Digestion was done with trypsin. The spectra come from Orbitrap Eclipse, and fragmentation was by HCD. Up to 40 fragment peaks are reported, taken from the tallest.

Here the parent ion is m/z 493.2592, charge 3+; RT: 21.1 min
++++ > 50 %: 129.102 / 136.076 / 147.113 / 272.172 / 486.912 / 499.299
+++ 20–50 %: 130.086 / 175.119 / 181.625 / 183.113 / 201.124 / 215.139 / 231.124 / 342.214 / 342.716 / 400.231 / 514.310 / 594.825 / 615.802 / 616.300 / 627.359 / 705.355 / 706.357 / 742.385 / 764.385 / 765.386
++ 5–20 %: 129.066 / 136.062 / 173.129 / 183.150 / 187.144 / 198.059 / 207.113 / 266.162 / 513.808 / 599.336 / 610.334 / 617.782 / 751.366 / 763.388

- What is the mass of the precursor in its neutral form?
  1476.756 Da, calculated as (m/z − 1.00728) × 3.

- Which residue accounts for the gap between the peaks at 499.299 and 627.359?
  A gap of 128.060 fits glutamine (Q), residue mass 128.059.

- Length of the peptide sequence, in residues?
  Residue count: 12.

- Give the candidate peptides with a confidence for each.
  KHPLMEDQVQPR
How sure: almost certain, 99%

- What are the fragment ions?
  175.119: y1
266.162: b2
272.172: y2
400.231: y3
499.299: y4
610.334: y5-NH3
627.359: y5
742.385: y6

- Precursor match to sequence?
  The expected m/z is 493.2575, making the error +3.4 ppm.

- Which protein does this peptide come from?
  Semaphorin-4C (Sema4c, A0A9J7EY52), residues 443 to 454.

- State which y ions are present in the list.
  y1, y2, y3, y4, y5 and y6.